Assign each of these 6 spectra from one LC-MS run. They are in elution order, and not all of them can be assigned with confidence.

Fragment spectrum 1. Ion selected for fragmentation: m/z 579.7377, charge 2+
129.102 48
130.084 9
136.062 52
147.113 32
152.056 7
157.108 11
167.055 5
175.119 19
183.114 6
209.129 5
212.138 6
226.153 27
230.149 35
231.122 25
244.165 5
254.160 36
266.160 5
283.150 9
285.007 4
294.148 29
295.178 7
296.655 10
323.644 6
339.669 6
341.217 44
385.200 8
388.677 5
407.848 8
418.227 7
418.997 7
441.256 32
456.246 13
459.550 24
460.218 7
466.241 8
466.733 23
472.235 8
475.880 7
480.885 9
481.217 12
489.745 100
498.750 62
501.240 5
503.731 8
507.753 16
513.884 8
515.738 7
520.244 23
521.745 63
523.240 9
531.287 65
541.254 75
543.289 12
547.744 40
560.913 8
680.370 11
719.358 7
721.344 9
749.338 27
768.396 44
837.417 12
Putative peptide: RPMSS[+79.9663]PEM[+15.9949]K
Match confidence: very likely
Matched intensity: 25%
Protein match: Host cell factor 1 (HCFC1, P51610)
Ions assigned:
b(5)-H3PO4	541.254
y(1)-H2O	129.102
b(2)	254.160
y(2)-CH4SO	230.149
y(1)	147.113
y(2)	294.148
y(4)	520.244
y(4)-CH4SO	456.246
y(1)-NH3	130.084
b(4)	472.235
b(3)	385.200

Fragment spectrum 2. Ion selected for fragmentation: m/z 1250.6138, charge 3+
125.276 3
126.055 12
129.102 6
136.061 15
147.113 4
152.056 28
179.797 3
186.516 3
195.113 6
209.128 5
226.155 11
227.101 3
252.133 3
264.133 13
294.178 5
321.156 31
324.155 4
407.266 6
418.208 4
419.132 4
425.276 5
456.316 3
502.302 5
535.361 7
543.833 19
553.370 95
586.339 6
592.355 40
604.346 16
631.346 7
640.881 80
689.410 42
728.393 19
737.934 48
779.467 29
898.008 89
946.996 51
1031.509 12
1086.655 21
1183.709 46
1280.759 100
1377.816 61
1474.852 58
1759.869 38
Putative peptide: KPSKYPLC[+57.0215]SADAAVS[+79.9663]TTPPGS[+79.9663]PPPPPPLPEPPVLK
Match confidence: toss-up
Could also be: KPSKYPLC[+57.0215]SADAAVSTT[+79.9663]PPGS[+79.9663]PPPPPPLPEPPVLK (long shot); KPSKYPLC[+57.0215]S[+79.9663]ADAAVSTTPPGS[+79.9663]PPPPPPLPEPPVLK (long shot); KPSKYPLC[+57.0215]SADAAVST[+79.9663]TPPGS[+79.9663]PPPPPPLPEPPVLK (long shot)
Positional isomers that this scan does not fully resolve.
Protein match: Death-inducer obliterator 1 (DIDO1, Q9BTC0)
Ions assigned (first sequence):
y(12)	1280.759
y(5)	553.370
y(18)-H3PO4++	898.008
y(12)++	640.881
y(13)	1377.816
y(14)	1474.852
y(18)++	946.996
y(14)++	737.934
y(11)	1183.709
y(13)++	689.410
y(11)++	592.355
b(17)-H3PO4	1759.869
y(7)	779.467
y(10)	1086.655
y(10)++	543.833
b(5)	604.346
b(2)	226.155
PPPLPE internal	631.346
PP internal	195.113
b(5)-H2O	586.339
y(1)-H2O	129.102
PPVL internal	407.266
b(2)-NH3	209.128
PPV internal	294.178
KYPL internal	502.302
PPGS[+79.9663] internal	419.132
PEP internal	324.155
y(1)	147.113
PE internal	227.101
y(4)	456.316
PPG internal	252.133

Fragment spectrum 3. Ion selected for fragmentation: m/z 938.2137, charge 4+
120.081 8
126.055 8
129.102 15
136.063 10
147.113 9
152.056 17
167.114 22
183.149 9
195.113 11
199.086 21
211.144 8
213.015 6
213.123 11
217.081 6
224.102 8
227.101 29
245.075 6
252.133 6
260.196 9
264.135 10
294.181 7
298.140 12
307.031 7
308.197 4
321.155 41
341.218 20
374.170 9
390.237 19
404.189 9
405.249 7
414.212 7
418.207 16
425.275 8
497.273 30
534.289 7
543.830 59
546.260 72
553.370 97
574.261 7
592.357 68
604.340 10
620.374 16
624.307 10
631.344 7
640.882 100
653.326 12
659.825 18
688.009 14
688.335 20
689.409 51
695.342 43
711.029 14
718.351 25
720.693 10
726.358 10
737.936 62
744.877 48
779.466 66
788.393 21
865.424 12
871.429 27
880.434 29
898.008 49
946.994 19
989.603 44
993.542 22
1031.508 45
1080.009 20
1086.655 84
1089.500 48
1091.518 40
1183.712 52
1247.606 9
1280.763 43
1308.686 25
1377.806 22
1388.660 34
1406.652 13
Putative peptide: KPSKYPLC[+57.0215]SADAAVSTT[+79.9663]PPGS[+79.9663]PPPPPPLPEPPVLK
Match confidence: very likely
Could also be: KPSKYPLC[+57.0215]SADAAVST[+79.9663]TPPGS[+79.9663]PPPPPPLPEPPVLK (long shot)
Positional isomers that this scan does not fully resolve.
Matched intensity: 64%
Protein match: Death-inducer obliterator 1 (DIDO1, Q9BTC0)
Ions assigned (first sequence):
y(12)++	640.882
y(5)	553.370
y(10)	1086.655
y(11)++	592.357
y(7)	779.466
y(14)++	737.936
y(10)++	543.830
y(11)	1183.712
y(13)++	689.409
y(18)-H3PO4++	898.008
b(14)++	744.877
b(21)-H3PO4++	1089.500
y(9)	989.603
y(12)	1280.763
b(13)++	695.342
y(27)++	1388.660
b(17)-H3PO4++	880.434
PE internal	227.101
y(13)	1377.806
b(15)++	788.393
y(7)++	390.237
y(18)++	946.994
b(12)++	659.825
y(1)-H2O	129.102
PP internal	195.113
b(5)	604.340
b(11)++	624.307
y(1)	147.113
y(2)	260.196
PL-CO internal	183.149
b(11)	1247.606
PL internal	211.144
PPLPE internal	534.289
PPV internal	294.181
PPPLPE internal	631.344
PPPL internal	405.249
PPG internal	252.133
PPL internal	308.197

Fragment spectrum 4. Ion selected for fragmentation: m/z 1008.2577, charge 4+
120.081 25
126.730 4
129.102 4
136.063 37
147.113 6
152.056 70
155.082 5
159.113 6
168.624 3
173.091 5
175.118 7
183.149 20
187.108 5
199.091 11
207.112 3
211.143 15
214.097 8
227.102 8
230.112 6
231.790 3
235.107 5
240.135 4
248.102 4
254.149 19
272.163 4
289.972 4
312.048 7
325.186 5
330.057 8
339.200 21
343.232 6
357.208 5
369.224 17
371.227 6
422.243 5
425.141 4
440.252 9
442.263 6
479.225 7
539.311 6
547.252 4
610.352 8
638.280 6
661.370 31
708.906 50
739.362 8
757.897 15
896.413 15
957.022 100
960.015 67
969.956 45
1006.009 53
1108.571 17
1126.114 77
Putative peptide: ATVVASVVDQDSFSGFAPLQPQAAEPPPRPKT[+79.9663]PEIFR
Match confidence: very likely
Matched intensity: 56%
Protein match: Neutrophil cytosol factor 2 (NCF2, P19878)
Ions assigned:
y(17)-H3PO4++	957.022
y(20)-H3PO4++	1126.114
y(17)++	1006.009
y(12)-H3PO4++	708.906
y(5)	661.370
Imm-F	120.081
PLQ internal	339.200
PL-CO internal	183.149
b(3)-H2O	254.149
PL internal	211.143
y(12)++	757.897
EP internal	227.102
b(7)-H2O	610.352
y(1)	175.118
a(4)	343.232
SV-CO internal	159.113
b(5)	442.263
b(4)	371.227
b(2)-H2O	155.082
SF internal	235.107
b(2)	173.091
SV internal	187.108
b(3)	272.163
SF-CO internal	207.112

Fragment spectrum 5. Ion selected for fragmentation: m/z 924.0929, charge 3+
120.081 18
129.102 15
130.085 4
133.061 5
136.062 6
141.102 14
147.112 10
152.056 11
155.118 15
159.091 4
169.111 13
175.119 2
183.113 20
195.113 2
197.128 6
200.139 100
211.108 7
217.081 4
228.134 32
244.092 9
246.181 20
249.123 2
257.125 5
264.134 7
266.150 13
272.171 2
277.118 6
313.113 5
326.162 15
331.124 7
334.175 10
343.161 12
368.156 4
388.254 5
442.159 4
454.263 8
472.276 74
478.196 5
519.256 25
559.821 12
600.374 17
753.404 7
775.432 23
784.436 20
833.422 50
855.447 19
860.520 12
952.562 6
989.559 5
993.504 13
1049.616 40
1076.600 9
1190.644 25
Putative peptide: NIDQSEFEGFS[+79.9663]FVNSEFLKPEVK
Match confidence: near certain
Matched intensity: 57%
Protein match: Isoform Beta-II of Protein kinase C beta type (PRKCB, P05771-2)
Ions assigned:
a(2)	200.139
y(4)	472.276
b(2)	228.134
y(10)	1190.644
y(2)	246.181
y(15)-H3PO4++	855.447
Imm-F	120.081
y(5)	600.374
y(1)-H2O	129.102
y(17)-H3PO4++	993.504
b(3)	343.161
y(7)	860.520
y(1)	147.112
DQ internal	244.092
y(9)	1076.600
y(4)-H2O	454.263
b(2)-NH3	211.108
y(13)-H3PO4++	753.404
DQS internal	331.124
EF internal	277.118
DQS-H2O internal	313.113
y(8)	989.559
NSEF internal	478.196
y(1)-NH3	130.085
SE internal	217.081
EF-CO internal	249.123

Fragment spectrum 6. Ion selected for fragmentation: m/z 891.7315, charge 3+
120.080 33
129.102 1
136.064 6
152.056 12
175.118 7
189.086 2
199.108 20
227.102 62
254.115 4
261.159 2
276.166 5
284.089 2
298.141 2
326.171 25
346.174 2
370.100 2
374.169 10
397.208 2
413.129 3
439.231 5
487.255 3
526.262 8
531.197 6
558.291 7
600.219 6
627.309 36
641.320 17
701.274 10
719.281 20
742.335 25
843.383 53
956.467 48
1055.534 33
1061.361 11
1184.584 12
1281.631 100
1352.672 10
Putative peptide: TST[+79.9663]FC[+57.0215]GTPEFLAPEVLTDTSYTR
Match confidence: toss-up
Could also be: TSTFC[+57.0215]GT[+79.9663]PEFLAPEVLTDTSYTR (long shot); TS[+79.9663]TFC[+57.0215]GTPEFLAPEVLTDTSYTR (long shot); T[+79.9663]STFC[+57.0215]GTPEFLAPEVLTDTSYTR (long shot)
Positional isomers that this scan does not fully resolve.
Protein match: Serine/threonine-protein kinase N1 (PKN1, Q16512)
Ions assigned (first sequence):
y(11)	1281.631
PE internal	227.102
y(7)	843.383
y(8)	956.467
y(5)	627.309
Imm-F	120.080
y(9)	1055.534
y(6)	742.335
PEV internal	326.171
TP internal	199.108
y(11)++	641.320
y(10)	1184.584
b(9)	1061.361
y(12)	1352.672
PEF internal	374.169
y(4)	526.262
PEFLA internal	558.291
y(1)	175.118
y(3)	439.231
y(2)	276.166
PEFL internal	487.255
FL internal	261.159
APE internal	298.141
b(3)	370.100
APEV internal	397.208
b(2)	189.086

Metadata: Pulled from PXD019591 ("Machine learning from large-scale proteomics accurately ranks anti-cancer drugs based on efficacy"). The sample derives from Homo sapiens. Conditions of this sample: material: cancer cell line. The digest was prepared with trypsin. These spectra were measured on Q Exactive Plus.